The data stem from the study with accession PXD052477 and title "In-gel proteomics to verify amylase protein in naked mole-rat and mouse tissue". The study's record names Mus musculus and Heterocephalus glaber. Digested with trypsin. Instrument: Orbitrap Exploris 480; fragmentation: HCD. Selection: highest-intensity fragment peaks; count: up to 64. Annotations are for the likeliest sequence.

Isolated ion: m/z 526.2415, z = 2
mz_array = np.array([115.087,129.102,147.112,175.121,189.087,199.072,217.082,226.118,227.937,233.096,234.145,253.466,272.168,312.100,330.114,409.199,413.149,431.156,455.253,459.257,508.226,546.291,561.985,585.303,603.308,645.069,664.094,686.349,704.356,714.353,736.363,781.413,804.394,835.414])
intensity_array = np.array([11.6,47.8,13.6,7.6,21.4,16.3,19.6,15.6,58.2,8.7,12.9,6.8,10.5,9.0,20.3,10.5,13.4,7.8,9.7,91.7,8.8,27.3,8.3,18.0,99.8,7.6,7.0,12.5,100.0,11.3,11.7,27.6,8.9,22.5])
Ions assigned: {"147.112": "y1", "234.145": "y2", "459.257": "y4", "546.291": "y5", "603.308": "y6", "704.356": "y7", "217.082": "b2", "129.102": "y1-H2O", "585.303": "y6-H2O", "686.349": "y7-H2O", "409.199": "y8-H2O++", "199.072": "b2-H2O", "330.114": "b3-H2O", "431.156": "b4-H2O", "189.087": "a2", "226.118": "internal-PQ", "233.096": "internal-MT"}
Top hit: ESMTGSPQSK
Conf.: near certain
Runners-up: n/a
Modified residues: none
Chemical formula: C41H70N12O18S
Observed mass: 1050.468 Da
Order taken from the database: E1-S2, P7-Q8